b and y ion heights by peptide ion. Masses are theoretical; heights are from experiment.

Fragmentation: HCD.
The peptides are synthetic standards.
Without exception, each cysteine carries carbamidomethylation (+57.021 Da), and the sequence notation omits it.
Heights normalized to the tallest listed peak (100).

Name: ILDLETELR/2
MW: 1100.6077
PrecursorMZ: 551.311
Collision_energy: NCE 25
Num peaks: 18
175.119 2 y(1)
227.175 33 b(2)
288.203 3 y(2)
342.202 20 b(3)
380.714 1 y(6)^2+
417.246 2 y(3)
438.227 1 y(7)^2+
455.286 3 b(4)
494.769 4 y(8)^2+
518.293 13 y(4)
584.329 2 b(5)
647.336 21 y(5)
685.377 1 b(6)
760.420 18 y(6)
814.419 1 b(7)
875.447 100 y(7)
927.503 1 b(8)
988.531 18 y(8)

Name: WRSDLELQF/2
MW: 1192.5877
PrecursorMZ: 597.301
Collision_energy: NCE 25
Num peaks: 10
166.086 41 y(1)
294.145 23 y(2)
394.190 7 b(6)^2+
407.229 8 y(3)
450.732 20 b(7)^2+
514.762 21 b(8)^2+
658.331 10 b(5)
787.373 100 b(6)
900.457 75 b(7)
1028.516 40 b(8)

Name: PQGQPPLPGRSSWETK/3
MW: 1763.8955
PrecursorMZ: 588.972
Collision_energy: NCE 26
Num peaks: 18
147.113 9 y(1)
226.119 40 b(2)
248.160 25 y(2)
283.140 7 b(3)
411.199 30 b(4)
508.251 6 b(5)
524.265 7 y(9)^2+
563.282 10 y(4)
629.333 7 y(11)^2+
650.314 4 y(5)
677.859 100 y(12)^2+
718.388 4 b(7)
741.889 4 y(13)^2+
759.378 18 b(14)^2+
770.399 69 y(14)^2+
809.902 7 b(15)^2+
834.429 18 y(15)^2+
1047.522 6 y(9)